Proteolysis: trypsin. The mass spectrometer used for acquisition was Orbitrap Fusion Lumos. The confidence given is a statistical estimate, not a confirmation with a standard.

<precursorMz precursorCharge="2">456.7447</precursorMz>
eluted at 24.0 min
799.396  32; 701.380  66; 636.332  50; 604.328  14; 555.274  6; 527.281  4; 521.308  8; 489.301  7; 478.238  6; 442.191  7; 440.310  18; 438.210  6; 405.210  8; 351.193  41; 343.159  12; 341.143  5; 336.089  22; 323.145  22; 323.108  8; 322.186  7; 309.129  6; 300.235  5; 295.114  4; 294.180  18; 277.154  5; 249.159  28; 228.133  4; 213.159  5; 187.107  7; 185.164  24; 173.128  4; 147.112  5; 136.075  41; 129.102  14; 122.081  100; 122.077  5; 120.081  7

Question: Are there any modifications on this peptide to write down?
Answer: Modifications to report: none.

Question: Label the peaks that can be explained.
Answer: 147.112 y1 +K | 294.180 y2 +F | 521.308 y4 +VQ | 636.332 y5 +D | 799.396 y6 +Y | 277.154 b2 +LY | 129.102 y1-H2O | 405.210 y3-NH3 | 249.159 a2 | 343.159 internal DVQ | 120.081 imm. F | 136.075 imm. Y

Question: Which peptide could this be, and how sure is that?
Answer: LYDVQFK - almost certain